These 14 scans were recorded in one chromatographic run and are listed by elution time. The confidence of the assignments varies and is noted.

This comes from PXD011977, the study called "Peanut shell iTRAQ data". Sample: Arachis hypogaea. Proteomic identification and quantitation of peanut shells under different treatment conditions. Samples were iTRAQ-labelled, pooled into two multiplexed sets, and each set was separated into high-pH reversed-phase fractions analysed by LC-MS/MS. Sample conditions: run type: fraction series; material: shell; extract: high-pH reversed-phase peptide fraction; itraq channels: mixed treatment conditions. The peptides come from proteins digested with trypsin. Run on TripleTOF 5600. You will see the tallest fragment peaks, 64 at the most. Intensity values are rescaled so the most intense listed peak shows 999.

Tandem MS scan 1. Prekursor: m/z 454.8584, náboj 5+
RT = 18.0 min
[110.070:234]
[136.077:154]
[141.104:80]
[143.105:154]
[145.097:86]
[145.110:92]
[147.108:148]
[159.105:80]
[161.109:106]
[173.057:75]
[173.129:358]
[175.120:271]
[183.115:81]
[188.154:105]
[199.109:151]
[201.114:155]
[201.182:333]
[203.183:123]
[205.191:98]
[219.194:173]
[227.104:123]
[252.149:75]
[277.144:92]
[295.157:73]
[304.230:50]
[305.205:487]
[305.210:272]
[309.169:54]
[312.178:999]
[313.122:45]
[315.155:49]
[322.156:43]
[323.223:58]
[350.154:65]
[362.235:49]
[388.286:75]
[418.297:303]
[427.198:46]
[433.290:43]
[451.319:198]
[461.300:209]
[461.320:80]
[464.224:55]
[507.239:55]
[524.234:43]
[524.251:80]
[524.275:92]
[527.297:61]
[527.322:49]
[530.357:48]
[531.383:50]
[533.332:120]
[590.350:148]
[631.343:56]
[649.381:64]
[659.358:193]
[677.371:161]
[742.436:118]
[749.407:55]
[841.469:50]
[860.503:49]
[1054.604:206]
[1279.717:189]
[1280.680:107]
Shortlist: {"[iTRAQ8plex]-LDGSISLPEPK[iTRAQ8plex]PDHR selected as M+1": "99%"}
Formula: C86[13C]14H165N27[15N]2O30
Cleavages seen: 9 of 14
Assigned peaks: 110.070 H immonium | 175.120 y1 | 295.157 y2-NH3 | 312.178 y2 | 418.297 b1 | 427.198 y3 | 507.239 y4-NH3 | 524.251 y4 | 533.332 b2 | 590.350 b3 | 631.343 y8-H2O(2+) | 649.381 a4 | 659.358 b4-H2O | 677.371 b4 | 742.436 PK[iTRAQ8plex]PD internal | 1279.717 y8

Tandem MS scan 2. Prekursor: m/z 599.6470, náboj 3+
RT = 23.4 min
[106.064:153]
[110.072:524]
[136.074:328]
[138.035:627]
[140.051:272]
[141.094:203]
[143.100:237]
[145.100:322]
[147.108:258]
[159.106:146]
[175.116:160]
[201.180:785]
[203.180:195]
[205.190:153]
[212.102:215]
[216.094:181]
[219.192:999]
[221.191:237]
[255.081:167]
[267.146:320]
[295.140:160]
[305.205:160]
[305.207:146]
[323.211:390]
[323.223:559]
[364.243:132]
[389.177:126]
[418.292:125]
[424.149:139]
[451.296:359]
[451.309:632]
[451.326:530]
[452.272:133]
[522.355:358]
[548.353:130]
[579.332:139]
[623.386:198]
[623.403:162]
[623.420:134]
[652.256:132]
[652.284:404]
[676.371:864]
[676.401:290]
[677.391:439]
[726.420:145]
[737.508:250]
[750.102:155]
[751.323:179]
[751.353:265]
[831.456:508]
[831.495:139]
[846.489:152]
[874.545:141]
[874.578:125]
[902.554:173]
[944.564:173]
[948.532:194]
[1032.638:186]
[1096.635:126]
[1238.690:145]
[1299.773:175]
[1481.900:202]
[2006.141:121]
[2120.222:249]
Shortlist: {"DIHGNDVVTGIPYQIR": "75%", "something else": "25%"}
Assigned peaks: 110.072 H immonium | 136.074 Y immonium | 175.116 y1 | 212.102 b4(2+) | 579.332 y4 | 652.256 b6 | 676.371 y5 | 751.323 b7 | 846.489 y7

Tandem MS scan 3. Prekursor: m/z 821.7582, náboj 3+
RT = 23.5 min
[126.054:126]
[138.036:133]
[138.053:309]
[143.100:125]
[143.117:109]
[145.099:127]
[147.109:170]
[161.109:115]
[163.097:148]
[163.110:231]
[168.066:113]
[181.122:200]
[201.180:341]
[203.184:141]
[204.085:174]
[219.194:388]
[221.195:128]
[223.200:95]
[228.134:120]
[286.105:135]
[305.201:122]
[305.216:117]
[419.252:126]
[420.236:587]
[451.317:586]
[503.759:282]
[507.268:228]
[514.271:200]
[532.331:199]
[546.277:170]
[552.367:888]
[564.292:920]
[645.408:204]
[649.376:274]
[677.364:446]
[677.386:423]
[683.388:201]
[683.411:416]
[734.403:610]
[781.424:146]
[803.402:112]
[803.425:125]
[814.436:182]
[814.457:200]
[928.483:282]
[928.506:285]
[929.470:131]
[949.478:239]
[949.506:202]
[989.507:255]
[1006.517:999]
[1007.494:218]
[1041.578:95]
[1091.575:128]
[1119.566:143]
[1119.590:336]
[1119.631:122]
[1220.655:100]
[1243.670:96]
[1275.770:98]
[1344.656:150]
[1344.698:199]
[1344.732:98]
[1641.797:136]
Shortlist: {"[iTRAQ8plex]-DSGIGSQGITN[Deamidated]SINMMTK[iTRAQ8plex]": "75%", "[iTRAQ8plex]-DSGIGSQGITNSINMMTK[iTRAQ8plex] selected as M+1": "10%", "[iTRAQ8plex]-DSGIGSQGITNSIN[Deamidated]MMTK[iTRAQ8plex]": "5%"}
Assigned peaks, taking the likeliest candidate: 228.134 IN internal | 305.216 cleaved tag | 420.236 b1 | 451.317 y1 | 507.268 b2 | 546.277 b3-H2O | 552.367 y2 | 564.292 b3 | 677.386 b4 | 683.411 y3 | 734.403 b5 | 803.425 b6-H2O | 814.457 y4 | 928.483 y5 | 949.478 b7 | 1006.517 b8 | 1041.578 y6 | 1119.590 b9 | 1220.655 b10 | 1344.698 y9

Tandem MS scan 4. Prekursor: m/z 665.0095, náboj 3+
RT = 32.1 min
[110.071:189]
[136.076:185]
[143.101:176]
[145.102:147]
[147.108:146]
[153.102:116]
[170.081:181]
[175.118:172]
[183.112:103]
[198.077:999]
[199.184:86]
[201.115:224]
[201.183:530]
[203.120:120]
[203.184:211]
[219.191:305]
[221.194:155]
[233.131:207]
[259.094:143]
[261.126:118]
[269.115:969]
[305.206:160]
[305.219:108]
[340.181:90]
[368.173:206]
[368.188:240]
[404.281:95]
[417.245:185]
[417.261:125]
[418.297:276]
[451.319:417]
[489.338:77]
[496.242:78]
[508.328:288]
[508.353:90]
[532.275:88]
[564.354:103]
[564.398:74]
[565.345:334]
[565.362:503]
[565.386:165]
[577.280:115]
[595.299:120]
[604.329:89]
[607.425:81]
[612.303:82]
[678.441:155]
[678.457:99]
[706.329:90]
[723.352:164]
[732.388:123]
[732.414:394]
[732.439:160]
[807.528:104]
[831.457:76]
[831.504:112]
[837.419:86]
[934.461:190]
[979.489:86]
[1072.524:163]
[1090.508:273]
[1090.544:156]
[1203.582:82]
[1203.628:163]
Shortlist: {"[iTRAQ8plex]-IAGADVPMPYAAN[Deamidated]LER": "75%", "something else": "25%"}
Assigned peaks: 136.076 Y immonium | 175.118 y1 | 417.245 y3 | 418.297 b1 | 489.338 b2 | 532.275 y4 | 732.414 b5 | 831.504 b6 | 837.419 y7 | 934.461 y8

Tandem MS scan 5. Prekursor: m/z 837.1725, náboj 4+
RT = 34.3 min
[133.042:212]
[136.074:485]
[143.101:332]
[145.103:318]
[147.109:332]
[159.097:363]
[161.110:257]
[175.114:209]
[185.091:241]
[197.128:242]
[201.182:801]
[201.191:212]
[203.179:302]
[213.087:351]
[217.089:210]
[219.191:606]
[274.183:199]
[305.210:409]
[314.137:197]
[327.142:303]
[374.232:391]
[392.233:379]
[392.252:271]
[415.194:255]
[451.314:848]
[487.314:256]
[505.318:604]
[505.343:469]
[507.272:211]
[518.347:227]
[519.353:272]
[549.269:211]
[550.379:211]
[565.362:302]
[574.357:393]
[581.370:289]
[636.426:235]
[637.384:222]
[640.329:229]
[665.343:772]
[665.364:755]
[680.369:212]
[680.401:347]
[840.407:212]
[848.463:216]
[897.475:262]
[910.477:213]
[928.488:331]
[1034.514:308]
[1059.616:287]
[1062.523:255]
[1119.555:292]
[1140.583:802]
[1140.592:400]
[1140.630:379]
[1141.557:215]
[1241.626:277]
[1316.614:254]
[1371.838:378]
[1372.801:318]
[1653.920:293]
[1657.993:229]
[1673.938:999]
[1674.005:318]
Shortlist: {"[iTRAQ8plex]-SIC[Carbamidomethyl]PN[Deamidated]GGAGNTLTNLDLTTPDTFDNK[iTRAQ8plex]": "80%", "something else": "20%"}
Assigned peaks: 314.137 TPD internal | 392.252 b1 | 451.314 y1 | 487.314 b2-H2O | 565.362 y2 | 665.364 b3 | 680.401 y3 | 910.477 y5-H2O | 928.488 y5 | 1062.523 b8 | 1119.555 b9 | 1140.583 y7 | 1241.626 y8 | 1316.614 b11-H2O

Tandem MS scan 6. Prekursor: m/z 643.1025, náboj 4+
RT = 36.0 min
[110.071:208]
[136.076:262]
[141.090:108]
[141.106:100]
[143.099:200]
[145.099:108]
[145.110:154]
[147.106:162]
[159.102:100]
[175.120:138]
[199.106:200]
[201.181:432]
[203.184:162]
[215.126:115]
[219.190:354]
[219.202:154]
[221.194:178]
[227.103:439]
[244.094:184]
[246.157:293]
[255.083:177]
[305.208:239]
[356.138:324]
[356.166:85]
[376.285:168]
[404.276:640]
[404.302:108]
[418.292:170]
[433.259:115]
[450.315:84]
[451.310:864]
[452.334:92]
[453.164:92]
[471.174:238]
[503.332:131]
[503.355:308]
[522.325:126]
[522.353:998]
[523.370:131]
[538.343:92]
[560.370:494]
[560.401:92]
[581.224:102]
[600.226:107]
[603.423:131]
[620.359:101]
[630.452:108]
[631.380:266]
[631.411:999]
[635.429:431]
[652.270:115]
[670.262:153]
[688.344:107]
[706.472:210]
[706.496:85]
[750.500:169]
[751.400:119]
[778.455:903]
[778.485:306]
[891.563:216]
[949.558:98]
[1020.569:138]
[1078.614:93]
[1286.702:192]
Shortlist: {"[iTRAQ8plex]-VVGAFLESGTPEEN[Deamidated]QAIAK[iTRAQ8plex]": "80%", "[iTRAQ8plex]-VVGAFLESGTPEENQ[Deamidated]AIAK[iTRAQ8plex]": "20%"}
These differ only in where the modification sits.
Assigned peaks, taking the likeliest candidate: 199.106 TP internal | 227.103 PE internal | 244.094 N[Deamidated]Q internal | 376.285 a1 | 404.276 b1 | 451.310 y1 | 471.174 PEEN[Deamidated] internal | 503.355 b2 | 522.353 y2 | 560.370 b3 | 631.411 b4 | 635.429 y3 | 670.262 PEEN[Deamidated]QA internal | 706.472 y4 | 778.485 b5 | 891.563 b6 | 949.558 y6 | 1078.614 y7 | 1286.702 y9-H2O

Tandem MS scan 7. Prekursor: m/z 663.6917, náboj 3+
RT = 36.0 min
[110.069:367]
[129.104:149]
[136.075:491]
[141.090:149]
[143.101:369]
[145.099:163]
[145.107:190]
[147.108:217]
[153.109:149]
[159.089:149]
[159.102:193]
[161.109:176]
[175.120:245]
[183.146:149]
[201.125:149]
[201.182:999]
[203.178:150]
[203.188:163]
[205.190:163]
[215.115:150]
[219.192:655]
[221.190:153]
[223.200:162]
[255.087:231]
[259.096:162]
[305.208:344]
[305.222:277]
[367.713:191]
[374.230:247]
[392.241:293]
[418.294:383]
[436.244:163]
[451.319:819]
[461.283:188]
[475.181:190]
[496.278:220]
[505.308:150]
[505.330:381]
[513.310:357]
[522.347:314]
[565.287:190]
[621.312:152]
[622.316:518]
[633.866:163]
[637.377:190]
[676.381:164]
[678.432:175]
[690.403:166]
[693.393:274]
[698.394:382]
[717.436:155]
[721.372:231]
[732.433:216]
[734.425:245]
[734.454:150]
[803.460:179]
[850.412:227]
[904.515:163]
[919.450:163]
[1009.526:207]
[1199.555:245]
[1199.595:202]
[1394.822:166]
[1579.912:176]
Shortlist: {"[iTRAQ8plex]-SLPEALSM[Oxidation]YYPIAGR selected as M+1": "45%", "something else": "55%"}
Assigned peaks: 136.075 Y immonium | 175.120 y1 | 215.115 y2-NH3 | 392.241 b1 | 505.330 b2 | 513.310 y5 | 676.381 y6

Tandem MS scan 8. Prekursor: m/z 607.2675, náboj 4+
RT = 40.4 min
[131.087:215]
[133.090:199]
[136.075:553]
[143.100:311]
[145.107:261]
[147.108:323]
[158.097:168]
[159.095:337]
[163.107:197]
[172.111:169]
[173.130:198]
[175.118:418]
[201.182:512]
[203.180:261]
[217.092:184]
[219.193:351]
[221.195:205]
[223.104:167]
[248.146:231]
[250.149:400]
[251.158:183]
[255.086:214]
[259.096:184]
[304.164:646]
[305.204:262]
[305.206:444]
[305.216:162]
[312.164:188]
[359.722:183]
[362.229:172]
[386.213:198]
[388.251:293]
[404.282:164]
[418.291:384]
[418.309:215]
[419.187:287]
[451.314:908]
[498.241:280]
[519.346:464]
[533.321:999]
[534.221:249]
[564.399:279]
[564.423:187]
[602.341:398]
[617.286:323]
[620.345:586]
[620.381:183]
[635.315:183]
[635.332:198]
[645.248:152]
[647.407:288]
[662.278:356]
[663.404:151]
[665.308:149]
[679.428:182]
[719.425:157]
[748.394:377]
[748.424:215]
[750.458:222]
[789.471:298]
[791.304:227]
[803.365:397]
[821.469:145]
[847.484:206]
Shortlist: {"[iTRAQ8plex]-ASSLYSSYN[Deamidated]EIDEQDN[Deamidated]ER": "50%", "[iTRAQ8plex]-ASSLYSSYNEIDEQDN[Deamidated]ER selected as M+1": "10%", "something else": "40%"}
The 1 Da shift has two readings: isotope or deamidation.
Assigned peaks, taking the likeliest candidate: 136.075 Y immonium | 175.118 y1 | 259.096 y4-NH3(2+) | 304.164 y2 | 305.216 cleaved tag | 419.187 y3 | 534.221 y4 | 645.248 y5-NH3 | 662.278 y5 | 663.404 b4 | 791.304 y6

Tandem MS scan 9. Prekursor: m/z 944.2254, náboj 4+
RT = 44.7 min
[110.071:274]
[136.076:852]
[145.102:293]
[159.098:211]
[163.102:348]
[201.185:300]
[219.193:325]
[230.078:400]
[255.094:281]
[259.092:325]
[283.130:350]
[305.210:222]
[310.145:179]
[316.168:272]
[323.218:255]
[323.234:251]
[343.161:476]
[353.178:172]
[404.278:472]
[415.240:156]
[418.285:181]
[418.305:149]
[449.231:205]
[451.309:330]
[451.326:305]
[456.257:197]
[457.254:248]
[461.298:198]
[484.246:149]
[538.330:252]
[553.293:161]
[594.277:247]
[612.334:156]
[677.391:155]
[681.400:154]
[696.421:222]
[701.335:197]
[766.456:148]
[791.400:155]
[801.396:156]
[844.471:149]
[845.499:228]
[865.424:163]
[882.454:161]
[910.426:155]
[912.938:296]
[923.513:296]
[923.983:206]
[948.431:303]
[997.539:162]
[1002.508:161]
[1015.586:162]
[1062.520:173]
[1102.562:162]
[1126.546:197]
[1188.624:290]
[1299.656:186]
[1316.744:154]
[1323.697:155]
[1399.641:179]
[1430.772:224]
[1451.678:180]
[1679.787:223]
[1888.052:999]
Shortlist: {"[iTRAQ8plex]-FSGPFQAPTPSSYLSHFLIQTQHHLTSHFR selected as M+1": "20%", "[iTRAQ8plex]-LIRM[Oxidation]HFHDC[Carbamidomethyl]FVRGC[Carbamidomethyl]DGSVLLDSTATNK[iTRAQ8plex]": "15%", "[iTRAQ8plex]-FSGPFQAPTPSSYLSHFLIQTQ[Deamidated]HHLTSHFR": "10%", "[iTRAQ8plex]-FSGPFQAPTPSSYLSHFLIQ[Deamidated]TQHHLTSHFR": "10%", "something else": "45%"}
Assigned peaks, taking the likeliest candidate: 110.071 H immonium | 136.076 Y immonium | 449.231 y7(2+)

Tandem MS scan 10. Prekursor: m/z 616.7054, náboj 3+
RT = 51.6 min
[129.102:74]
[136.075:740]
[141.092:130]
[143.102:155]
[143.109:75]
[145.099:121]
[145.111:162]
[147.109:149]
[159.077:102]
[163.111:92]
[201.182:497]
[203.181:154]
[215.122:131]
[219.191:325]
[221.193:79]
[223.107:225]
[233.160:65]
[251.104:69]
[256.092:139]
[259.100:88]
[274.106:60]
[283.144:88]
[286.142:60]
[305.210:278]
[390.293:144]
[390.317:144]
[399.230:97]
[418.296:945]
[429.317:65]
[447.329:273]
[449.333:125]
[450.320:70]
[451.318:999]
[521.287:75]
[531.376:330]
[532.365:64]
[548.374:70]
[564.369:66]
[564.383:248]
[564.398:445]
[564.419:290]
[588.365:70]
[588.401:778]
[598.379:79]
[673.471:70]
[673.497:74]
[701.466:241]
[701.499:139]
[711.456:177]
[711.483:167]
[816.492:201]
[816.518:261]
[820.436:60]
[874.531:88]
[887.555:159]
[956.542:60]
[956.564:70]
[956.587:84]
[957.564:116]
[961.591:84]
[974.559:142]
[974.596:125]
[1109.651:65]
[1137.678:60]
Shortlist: {"[iTRAQ8plex]-ILGLN[Deamidated]ASYFLK[iTRAQ8plex]": "98%"}
Formula: C74[13C]14H142N18[15N]2O22
Cleavages seen: 10 of 10
Assigned peaks: 136.075 Y immonium | 159.077 AS internal | 223.107 SY-CO internal | 251.104 SY internal | 256.092 N[Deamidated]AS-H2O internal | 274.106 N[Deamidated]AS internal | 286.142 GLN[Deamidated] internal | 305.210 cleaved tag | 418.296 b1 | 451.318 y1 | 531.376 b2 | 564.398 y2 | 588.401 b3 | 701.499 b4 | 711.483 y3 | 816.518 b5 | 874.531 y4 | 887.555 b6 | 956.564 b7-H2O | 957.564 b7-NH3 | 974.596 b7

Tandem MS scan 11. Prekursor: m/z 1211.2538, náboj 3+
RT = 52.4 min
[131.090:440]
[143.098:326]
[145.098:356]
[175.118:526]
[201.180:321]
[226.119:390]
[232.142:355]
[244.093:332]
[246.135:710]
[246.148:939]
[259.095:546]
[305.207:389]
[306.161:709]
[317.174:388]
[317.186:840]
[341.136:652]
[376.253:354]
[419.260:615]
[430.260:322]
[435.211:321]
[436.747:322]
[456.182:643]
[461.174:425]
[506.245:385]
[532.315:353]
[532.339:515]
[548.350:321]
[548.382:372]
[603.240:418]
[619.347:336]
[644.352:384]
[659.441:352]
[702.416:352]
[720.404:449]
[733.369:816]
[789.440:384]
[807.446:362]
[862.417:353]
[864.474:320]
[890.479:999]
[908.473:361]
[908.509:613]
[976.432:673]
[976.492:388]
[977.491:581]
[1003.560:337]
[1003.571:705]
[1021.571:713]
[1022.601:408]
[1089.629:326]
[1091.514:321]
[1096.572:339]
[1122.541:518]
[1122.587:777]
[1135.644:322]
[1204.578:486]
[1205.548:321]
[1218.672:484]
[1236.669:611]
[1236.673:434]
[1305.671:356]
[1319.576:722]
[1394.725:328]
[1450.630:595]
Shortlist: {"[iTRAQ8plex]-NLSTSTLNTSAALPQDDFMDIDNELNAEMR selected as M+1": "75%", "[iTRAQ8plex]-NLSTSTLNTSAALPQDDFMDIDN[Deamidated]ELNAEMR": "20%"}
The 1 Da shift has two readings: isotope or deamidation.
Assigned peaks, taking the likeliest candidate: 175.118 y1 | 306.161 y2 | 419.260 b1 | 435.211 y3 | 506.245 y4 | 532.339 b2 | 603.240 PQDDF internal | 702.416 b4-H2O | 733.369 y6 | 789.440 b5-H2O | 807.446 b5 | 862.417 y7 | 890.479 b6-H2O | 908.509 b6 | 1003.571 b7-H2O | 1021.571 b7 | 1135.644 b8 | 1204.578 y10 | 1218.672 b9-H2O | 1236.673 b9 | 1305.671 b10-H2O | 1319.576 y11 | 1394.725 b11 | 1450.630 y12

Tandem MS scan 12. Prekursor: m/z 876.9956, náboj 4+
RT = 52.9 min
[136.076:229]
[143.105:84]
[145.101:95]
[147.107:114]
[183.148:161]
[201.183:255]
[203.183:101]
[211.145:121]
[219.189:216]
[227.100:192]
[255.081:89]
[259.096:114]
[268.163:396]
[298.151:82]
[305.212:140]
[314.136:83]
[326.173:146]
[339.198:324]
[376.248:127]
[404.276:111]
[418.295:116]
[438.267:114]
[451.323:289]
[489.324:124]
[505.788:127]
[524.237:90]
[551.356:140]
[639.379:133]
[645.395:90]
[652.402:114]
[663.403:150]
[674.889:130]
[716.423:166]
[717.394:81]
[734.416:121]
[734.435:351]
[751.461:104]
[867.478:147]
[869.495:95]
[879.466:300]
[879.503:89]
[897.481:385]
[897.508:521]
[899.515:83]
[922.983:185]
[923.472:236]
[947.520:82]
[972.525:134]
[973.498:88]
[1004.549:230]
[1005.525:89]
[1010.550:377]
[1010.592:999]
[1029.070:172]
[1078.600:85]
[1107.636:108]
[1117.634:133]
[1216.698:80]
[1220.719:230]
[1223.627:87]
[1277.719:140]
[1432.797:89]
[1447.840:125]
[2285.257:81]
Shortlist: {"[iTRAQ8plex]-ALSSAYLPIGAVLVSPEVSEVIHSQSNK[iTRAQ8plex] selected as M+1": "99%"}
Formula: C143[13C]14H259N39[15N]2O48
Cleavages seen: 20 of 27
Assigned peaks: 136.076 Y immonium | 183.148 LP-CO internal | 211.145 LP internal | 305.212 cleaved tag | 314.136 SPE internal | 326.173 PEV internal | 376.248 b1 | 451.323 y1 | 551.356 PIGAVL internal | 645.395 b4-H2O | 652.402 y3 | 663.403 b4 | 716.423 b5-H2O | 734.435 b5 | 867.478 y5 | 879.466 y13(2+) | 879.503 b6-H2O | 897.508 b6 | 922.983 y14(2+) | 972.525 y15(2+) | 1004.549 y6 | 1010.592 b7 | 1029.070 y16(2+) | 1078.600 y17(2+) | 1107.636 b8 | 1117.634 y7 | 1216.698 y8 | 1220.719 b9 | 1277.719 b10 | 1432.797 y10 | 1447.840 b12

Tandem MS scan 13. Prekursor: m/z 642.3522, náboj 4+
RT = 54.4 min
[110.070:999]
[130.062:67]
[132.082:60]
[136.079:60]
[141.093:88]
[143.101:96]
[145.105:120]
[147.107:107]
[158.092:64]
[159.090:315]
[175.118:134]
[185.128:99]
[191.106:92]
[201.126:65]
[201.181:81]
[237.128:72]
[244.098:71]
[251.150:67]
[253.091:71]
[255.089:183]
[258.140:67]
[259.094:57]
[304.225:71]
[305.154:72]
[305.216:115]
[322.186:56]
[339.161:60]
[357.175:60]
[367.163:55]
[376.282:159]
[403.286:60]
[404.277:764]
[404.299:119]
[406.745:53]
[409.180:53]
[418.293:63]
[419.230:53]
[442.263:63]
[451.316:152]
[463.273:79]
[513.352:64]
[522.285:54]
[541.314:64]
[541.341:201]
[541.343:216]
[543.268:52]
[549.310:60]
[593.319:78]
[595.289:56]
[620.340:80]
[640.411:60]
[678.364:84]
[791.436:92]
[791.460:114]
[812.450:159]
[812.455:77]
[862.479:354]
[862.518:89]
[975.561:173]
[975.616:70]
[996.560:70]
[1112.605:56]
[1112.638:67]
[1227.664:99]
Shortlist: {"[iTRAQ8plex]-VHVGN[Deamidated]LAWGVDHLALENLFR selected as M+1": "65%", "something else": "35%"}
Assigned peaks: 110.070 H immonium | 158.092 y1-NH3 | 159.090 W immonium | 175.118 y1 | 185.128 LA internal | 251.150 HL internal | 253.091 DH internal | 322.186 y2 | 357.175 LEN internal | 376.282 a1 | 404.277 b1 | 409.180 HVGN[Deamidated] internal | 463.273 b6(2+) | 513.352 a2 | 541.341 b2 | 549.310 y4 | 620.340 b9(2+) | 640.411 b3 | 678.364 y5 | 791.436 y6 | 812.455 b5 | 862.479 y7 | 975.561 y8 | 996.560 b7 | 1112.605 y9 | 1227.664 y10

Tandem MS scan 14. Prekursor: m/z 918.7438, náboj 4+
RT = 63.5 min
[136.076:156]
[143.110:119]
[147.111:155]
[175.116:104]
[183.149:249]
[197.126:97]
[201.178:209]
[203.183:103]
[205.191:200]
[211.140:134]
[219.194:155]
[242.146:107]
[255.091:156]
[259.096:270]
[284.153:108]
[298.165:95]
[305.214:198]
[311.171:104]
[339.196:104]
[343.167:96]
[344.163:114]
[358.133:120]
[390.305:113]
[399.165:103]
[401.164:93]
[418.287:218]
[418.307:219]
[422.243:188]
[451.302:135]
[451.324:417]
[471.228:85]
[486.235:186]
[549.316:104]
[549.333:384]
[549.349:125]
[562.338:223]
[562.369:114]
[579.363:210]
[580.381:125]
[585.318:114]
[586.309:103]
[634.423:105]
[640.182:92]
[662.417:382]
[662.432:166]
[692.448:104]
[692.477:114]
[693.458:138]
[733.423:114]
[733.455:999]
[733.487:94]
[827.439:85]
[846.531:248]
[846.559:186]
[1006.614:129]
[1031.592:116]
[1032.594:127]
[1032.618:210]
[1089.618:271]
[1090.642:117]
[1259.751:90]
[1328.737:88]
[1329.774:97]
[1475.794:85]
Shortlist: {"[iTRAQ8plex]-IMLAIADGLGSFPIQM[Oxidation]VLEDDDNSLLQK[iTRAQ8plex] selected as M+1": "85%", "something else": "15%"}
Formula: C148[13C]14H268N38[15N]2O51S2
Cleavages seen: 12 of 27
Assigned peaks: 390.305 a1 | 418.287 b1 | 451.324 y1 | 486.235 PIQM[Oxidation] internal | 549.333 b2 | 562.338 y2-NH3 | 579.363 y2 | 634.423 a3 | 662.417 b3 | 692.448 y3 | 693.458 y3 iso1 | 733.455 b4 | 846.531 b5 | 1006.614 y6 | 1032.618 b7 | 1089.618 b8 | 1259.751 b10 | 1328.737 b11-H2O | 1475.794 b12-H2O